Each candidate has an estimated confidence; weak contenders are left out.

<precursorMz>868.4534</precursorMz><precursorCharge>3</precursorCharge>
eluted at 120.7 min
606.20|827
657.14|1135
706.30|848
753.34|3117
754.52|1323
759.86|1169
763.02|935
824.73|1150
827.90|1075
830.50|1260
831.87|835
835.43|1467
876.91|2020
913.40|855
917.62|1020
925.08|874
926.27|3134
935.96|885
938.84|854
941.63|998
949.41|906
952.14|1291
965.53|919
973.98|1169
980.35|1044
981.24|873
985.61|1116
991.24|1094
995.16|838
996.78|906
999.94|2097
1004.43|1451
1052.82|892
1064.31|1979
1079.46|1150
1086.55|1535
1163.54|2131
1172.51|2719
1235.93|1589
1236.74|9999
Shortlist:
1. DLVTLKAEDTPEVLNLVFESEKN - 0.99
Formula: C115H187N27O41 | Calculated monoisotopic mass: 2602.3378 Da | Explained intensity: 29% | Bonds covered: 9 of 22 | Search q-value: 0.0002 | From protein: Proliferating cell nuclear antigen (pcn1, Q03392) | Location: 86-108 | Species: Schizosaccharomyces pombe | Observed mass: 2602.338 Da | Order not fixed by the main ion series: D1-D9, P11-E12, L16-V17, S20-N23
Assignments:
606.20|827 y5
657.14|1135 b12++
706.30|848 b13++
753.34|3117 y6
754.52|1323 y6 isotope
759.86|1169 ?
763.02|935 b14++
824.73|1150 ?
827.90|1075 ?
830.50|1260 ?
831.87|835 ?
835.43|1467 ?
876.91|2020 ?
913.40|855 ?
917.62|1020 ?
925.08|874 ?
926.27|3134 b17++
935.96|885 ?
938.84|854 ?
941.63|998 ?
949.41|906 ?
952.14|1291 ?
965.53|919 y8
973.98|1169 ?
980.35|1044 ?
981.24|873 ?
985.61|1116 b9
991.24|1094 ?
995.16|838 ?
996.78|906 ?
999.94|2097 ?
1004.43|1451 ?
1052.82|892 ?
1064.31|1979 b19++
1079.46|1150 y9
1086.55|1535 b10
1163.54|2131 ?
1172.51|2719 ?
1235.93|1589 ?
1236.74|9999 ?

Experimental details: The sample analysed here came from Schizosaccharomyces pombe OY26. Conditions of this sample: strain: oy26; material: whole cell lysate; extract: in-gel digest with AspN. Digested with Asp-N. Which instrument and fragmentation? LTQ Orbitrap Elite and CID. Fragment m/z values are accurate only to about 0.5.